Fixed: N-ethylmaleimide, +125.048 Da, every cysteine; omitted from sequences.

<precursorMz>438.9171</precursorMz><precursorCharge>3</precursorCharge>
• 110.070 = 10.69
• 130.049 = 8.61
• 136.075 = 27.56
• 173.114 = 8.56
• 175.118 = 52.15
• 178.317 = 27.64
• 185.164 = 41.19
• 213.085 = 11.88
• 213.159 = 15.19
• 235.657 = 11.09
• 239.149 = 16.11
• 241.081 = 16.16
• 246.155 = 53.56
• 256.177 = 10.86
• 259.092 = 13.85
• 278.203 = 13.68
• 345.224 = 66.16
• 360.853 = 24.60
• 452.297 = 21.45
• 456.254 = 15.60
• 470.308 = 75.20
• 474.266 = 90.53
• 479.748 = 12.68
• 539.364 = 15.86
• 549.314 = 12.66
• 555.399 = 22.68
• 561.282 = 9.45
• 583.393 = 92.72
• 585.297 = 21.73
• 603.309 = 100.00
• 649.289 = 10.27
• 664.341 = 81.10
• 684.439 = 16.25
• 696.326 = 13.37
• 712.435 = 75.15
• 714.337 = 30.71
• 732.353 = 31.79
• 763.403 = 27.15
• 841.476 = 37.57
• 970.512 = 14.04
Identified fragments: 175.12 y1 +R, 246.16 y2 +A, 345.22 y3 +V, 173.11 y3^2, 474.27 y4 +E, 603.31 y5 +E, 732.35 y6 +E, 256.18 b2 +VR, 470.31 b4 +IT, 235.66 b4^2, 583.39 b5 +L, 712.44 b6 +E, 841.48 b7 +E, 970.51 b8 +E, 456.25 y4-18, 585.30 y5-18, 714.34 y6-18, 239.15 b2-17, 452.30 b4-18, 555.40 a5, 684.44 a6, 241.08 internal-EE-18, 259.09 internal-EE
Ranked matches:
- VRITLEEEVAR [0.99]
Precursor error: -0.6 ppm | Explained intensity: 71% | Cleavages seen: 8 of 10 | Residues whose order the peaks leave open: V1-R2, I3-T4

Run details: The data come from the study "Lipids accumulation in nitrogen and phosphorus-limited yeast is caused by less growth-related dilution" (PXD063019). The study covers Yarrowia lipolytica and Rhodotorula toruloides. Experimental condition: strain: IFO0880; material: cells; method: label-free data-dependent acquisition, Orbitrap Fusion Lumos. The proteins were cleaved with trypsin. Fragmented by HCD.